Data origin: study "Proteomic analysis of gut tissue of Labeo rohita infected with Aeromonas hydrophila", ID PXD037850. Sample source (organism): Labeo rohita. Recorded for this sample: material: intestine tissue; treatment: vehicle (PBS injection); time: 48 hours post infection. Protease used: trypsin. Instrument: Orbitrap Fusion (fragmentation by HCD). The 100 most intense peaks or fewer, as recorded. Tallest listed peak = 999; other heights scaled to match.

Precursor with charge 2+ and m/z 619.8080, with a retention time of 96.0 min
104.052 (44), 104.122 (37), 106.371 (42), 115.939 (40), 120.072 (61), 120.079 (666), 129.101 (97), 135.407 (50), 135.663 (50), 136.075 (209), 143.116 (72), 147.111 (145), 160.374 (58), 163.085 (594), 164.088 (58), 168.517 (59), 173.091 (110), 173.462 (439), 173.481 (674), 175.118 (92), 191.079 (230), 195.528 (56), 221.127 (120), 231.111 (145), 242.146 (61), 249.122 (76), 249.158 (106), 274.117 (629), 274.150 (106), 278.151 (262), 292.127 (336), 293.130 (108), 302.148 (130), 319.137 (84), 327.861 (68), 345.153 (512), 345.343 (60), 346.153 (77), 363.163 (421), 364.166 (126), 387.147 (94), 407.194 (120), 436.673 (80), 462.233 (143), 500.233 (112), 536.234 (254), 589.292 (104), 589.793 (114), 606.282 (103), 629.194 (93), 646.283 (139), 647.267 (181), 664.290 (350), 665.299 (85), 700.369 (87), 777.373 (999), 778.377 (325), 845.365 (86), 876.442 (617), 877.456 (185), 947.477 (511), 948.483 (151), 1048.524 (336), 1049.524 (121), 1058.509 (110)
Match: (carb)-FTAVIQEEMK [good]
Chemical formula: C54H87N13O18S | Monoisotopic mass: 1237.6013 Da | Precursor error: +0.1 ppm | Intensity explained: 70% | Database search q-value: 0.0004 | Precursor neutral mass: 1237.601 Da
Annotation:
y6+ 777.373
imm. F 120.079
b2-H2O+ 274.117
y7+ 876.442
a1+ 163.085
b3-H2O+ 345.153
y8+ 947.477
b3+ 363.163
y5+ 664.290
b2+ 292.127
y9+ 1048.524
y6+ 13C 778.377
y2+ 278.151
y4+ 536.234
b1+ 191.079
y5-NH3+ 647.267
y8+ 13C 948.483
y1+ 147.111
b4+ 462.233
y5-H2O+ 646.283
b3+ 13C 364.166
y9+ 13C 1049.524
y3+ 407.194
int. IQEE 500.233
int. TA 173.091
b2+ 13C 293.130
y1-H2O+ 129.101
int. QEE 387.147
y5+ 13C 665.299
b3-H2O+ 13C 346.153
int. IQ 242.146
a1+ 13C 164.088
imm. M 104.052